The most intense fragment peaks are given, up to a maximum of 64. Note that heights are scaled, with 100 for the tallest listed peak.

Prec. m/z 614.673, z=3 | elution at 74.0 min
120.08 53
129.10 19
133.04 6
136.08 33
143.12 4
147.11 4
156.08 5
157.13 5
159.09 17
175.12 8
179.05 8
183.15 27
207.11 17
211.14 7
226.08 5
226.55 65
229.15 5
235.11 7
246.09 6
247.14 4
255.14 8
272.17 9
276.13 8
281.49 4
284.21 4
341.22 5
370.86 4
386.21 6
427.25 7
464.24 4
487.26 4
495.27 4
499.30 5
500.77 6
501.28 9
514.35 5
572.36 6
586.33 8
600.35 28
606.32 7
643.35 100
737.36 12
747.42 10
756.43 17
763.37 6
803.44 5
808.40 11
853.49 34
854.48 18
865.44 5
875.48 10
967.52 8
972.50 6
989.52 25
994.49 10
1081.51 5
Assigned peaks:
mz,ion
175.12,y1+ +R
272.17,y2+ +P
386.21,y3+ +N
499.30,y4+ +L
586.33,y5+ +S
643.35,y6+ +G
756.43,y7+ +I
853.49,y8+ +P
427.25,y8++
967.52,y9+ +N
501.28,b4+
600.35,b5+ +V
747.42,b6+ +F
875.48,b7+ +Q
989.52,b8+ +N
495.27,b8++
255.14,y2-NH3+
972.50,b8-NH3+
572.36,a5+
183.15,internal-PI-CO
211.14,internal-PI
276.13,internal-FQ
120.08,imm. F
Top candidate: KMQIVFQNPIGSLNPR (prob. 0.99)
Intensity explained: 55% | Bond coverage: 12 of 15 | From protein: Dipeptide ABC transporter ATP-binding protein (CBS1_06670, A0ABX5QSE5) | Location: 97-112 | Organism: Fervidobacterium changbaicum | Neutral mass: 1840.997 Da | Order not shown by the fragments: K1-I4

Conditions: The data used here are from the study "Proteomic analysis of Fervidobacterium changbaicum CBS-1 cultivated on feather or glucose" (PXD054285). Sample from Fervidobacterium changbaicum. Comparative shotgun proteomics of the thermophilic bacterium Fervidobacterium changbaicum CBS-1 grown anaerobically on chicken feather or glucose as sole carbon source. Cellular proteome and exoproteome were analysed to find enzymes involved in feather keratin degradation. Experimental condition: strain: CBS-1; genome: CP026721. Enzyme: trypsin. These spectra were measured on Orbitrap Exploris 480.